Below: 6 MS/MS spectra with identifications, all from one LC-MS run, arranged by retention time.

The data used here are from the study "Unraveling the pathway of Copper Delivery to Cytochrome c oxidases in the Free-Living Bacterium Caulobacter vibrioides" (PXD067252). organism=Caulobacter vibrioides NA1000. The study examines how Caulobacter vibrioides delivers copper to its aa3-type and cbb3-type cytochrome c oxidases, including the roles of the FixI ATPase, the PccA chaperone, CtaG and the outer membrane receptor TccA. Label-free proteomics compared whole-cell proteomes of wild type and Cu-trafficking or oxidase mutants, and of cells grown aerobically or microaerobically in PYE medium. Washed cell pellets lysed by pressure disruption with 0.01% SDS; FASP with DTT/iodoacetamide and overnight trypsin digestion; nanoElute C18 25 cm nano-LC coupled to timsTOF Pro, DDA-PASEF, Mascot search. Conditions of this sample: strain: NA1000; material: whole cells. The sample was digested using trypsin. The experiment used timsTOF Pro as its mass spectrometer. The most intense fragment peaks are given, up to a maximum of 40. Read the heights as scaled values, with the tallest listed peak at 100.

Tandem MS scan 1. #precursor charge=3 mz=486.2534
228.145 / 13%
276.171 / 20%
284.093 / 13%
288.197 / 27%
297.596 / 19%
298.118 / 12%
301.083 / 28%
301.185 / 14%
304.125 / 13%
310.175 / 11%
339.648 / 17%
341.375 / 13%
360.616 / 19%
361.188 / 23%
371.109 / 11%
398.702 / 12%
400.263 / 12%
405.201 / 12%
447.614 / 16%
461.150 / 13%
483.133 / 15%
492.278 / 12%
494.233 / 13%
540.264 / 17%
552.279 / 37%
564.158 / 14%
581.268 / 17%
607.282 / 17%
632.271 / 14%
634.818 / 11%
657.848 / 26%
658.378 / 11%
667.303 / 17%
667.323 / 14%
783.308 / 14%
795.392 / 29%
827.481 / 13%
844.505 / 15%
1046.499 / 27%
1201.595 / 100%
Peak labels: {"y2": 276.171, "y3": 405.201, "y4": 552.279, "y5": 667.303, "y6": 795.392, "y10": 1201.595, "y11^2": 657.848}
ID: AALGVSYKDFETR (0.99)
Mods: none | Formula: C65H101N17O21 | Monoisotopic mass: 1455.7358 Da | Protein match: HD family metal-dependent phosphohydrolase (CCNA_03892, A0A0H3ICY6) | Neutral mass: 1455.738 Da

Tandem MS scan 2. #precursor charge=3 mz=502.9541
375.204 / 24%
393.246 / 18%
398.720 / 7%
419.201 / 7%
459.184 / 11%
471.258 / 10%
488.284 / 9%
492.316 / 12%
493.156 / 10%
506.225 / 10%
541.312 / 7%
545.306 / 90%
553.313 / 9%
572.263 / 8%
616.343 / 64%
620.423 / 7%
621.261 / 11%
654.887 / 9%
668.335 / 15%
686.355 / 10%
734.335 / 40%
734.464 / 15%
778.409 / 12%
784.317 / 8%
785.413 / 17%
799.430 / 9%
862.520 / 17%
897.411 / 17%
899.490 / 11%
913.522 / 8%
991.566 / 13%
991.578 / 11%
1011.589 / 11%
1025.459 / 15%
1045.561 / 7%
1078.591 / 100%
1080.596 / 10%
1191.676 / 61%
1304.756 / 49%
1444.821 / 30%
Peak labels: {"y3": 393.246, "y4": 492.316, "y5": 620.423, "y6": 734.464, "y7": 862.520, "y8": 991.566, "y9": 1078.591, "y10": 1191.676, "y11": 1304.756, "SEQN internal": 459.184}
ID: TTLLSEQNKVVFK (0.99)
Mods: none | Formula: C68H115N17O21 | Monoisotopic mass: 1505.8453 Da | Protein match: Large ribosomal subunit protein uL23 (rplW, B8H4D6) | Neutral mass: 1505.840 Da

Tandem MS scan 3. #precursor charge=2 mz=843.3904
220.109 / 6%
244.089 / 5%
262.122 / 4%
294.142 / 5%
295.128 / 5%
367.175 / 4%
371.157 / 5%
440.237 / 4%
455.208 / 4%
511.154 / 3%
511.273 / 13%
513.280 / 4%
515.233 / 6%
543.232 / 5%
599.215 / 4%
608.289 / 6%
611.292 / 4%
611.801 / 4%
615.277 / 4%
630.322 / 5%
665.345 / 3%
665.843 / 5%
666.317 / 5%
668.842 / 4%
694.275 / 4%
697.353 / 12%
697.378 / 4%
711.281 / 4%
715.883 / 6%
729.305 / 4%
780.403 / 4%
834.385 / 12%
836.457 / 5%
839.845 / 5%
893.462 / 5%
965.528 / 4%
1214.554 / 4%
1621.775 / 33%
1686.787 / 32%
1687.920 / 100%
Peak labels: {"y3": 440.237, "y4": 511.273, "y5": 697.353, "b7": 729.305, "p-18^2": 834.385}
ID: ENIDGEALM(+15.99)WAHQR (0.90)
Mods: oxidation on M9 | Formula: C71H108N22O24S | Monoisotopic mass: 1684.7628 Da | Protein match: Cobaltochelatase subunit CobT (CCNA_00708, A0A0H3C7M1) | Neutral mass: 1684.766 Da

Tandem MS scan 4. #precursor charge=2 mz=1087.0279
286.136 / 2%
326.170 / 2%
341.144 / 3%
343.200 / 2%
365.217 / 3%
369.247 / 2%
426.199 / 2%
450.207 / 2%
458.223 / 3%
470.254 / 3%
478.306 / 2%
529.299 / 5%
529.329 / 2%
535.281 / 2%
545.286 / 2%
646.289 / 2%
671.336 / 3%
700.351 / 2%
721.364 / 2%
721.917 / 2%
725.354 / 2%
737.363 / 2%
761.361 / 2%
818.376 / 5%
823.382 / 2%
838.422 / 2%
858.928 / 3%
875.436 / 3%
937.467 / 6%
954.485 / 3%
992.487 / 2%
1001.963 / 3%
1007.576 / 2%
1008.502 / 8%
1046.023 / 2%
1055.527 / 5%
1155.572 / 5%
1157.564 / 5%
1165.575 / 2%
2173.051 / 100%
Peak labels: {"y3": 365.217, "y4": 478.306, "y8": 937.467, "y9": 1008.502, "y10": 1155.572, "b4": 343.200, "b5": 458.223, "b7": 671.336, "b8": 818.376, "b11": 1165.575, "y18-17^2": 992.487, "p": 2173.051}
ID: ATGIDVNM(+15.99)SLFATNDELFAK (0.90)
Mods: oxidation on M8 | Formula: C95H149N23O33S | Monoisotopic mass: 2172.0409 Da | Protein match: Putrescine-binding periplasmic protein (CCNA_03239, A0A0H3CBV6) | Neutral mass: 2172.041 Da

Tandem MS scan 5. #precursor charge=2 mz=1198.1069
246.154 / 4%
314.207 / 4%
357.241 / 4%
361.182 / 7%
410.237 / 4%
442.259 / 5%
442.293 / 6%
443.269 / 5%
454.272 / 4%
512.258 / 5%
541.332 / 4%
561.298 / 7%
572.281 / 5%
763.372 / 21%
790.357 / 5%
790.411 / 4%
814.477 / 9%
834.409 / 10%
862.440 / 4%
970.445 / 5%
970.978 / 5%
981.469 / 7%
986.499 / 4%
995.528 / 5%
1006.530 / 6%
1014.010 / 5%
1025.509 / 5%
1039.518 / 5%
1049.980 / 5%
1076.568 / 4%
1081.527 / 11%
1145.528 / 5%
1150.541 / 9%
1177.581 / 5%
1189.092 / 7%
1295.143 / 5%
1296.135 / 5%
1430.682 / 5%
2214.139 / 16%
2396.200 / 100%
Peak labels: {"y3": 361.182, "y5": 561.298, "y7": 790.411, "y10": 1081.527, "b3": 314.207, "b5": 442.259, "b6": 541.332, "b10": 986.499, "p-18^2": 1189.092}
ID: LSLAGVGDC(+57.02)LLSQGYAQTSIEGR (0.90)
Mods: carbamidomethylation on C9 | Formula: C101H167N29O36S | Monoisotopic mass: 2394.1849 Da | Protein match: Vitamin B12-dependent ribonucleotide reductase (CCNA_01966, A0A0H3C970) | Neutral mass: 2394.199 Da

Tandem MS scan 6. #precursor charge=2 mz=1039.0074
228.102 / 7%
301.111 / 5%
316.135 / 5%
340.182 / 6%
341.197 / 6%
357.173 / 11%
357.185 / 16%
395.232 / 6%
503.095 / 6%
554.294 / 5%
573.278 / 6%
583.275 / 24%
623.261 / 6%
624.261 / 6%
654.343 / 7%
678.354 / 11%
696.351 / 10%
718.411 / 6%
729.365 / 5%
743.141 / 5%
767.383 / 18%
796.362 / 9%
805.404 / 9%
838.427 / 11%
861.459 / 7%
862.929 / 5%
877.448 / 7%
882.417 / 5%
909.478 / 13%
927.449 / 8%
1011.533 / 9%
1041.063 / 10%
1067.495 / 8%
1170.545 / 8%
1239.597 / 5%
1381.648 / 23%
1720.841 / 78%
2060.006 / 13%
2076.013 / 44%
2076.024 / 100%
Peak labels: {"y7": 805.404, "y9": 1067.495, "y11": 1239.597, "y13": 1381.648, "y16": 1720.841, "b4": 357.173, "b6": 583.275, "b7": 696.351, "b8": 767.383, "b9": 838.427, "b10": 909.478, "b7-18": 678.354}
ID: DAGLPEIAAATFDAC(+57.02)ALQSR (0.90)
Mods: carbamidomethylation on C15 | Formula: C88H141N25O31S | Monoisotopic mass: 2075.9946 Da | Protein match: Glycerol kinase (glpK, A0A0H3C917) | Neutral mass: 2076.000 Da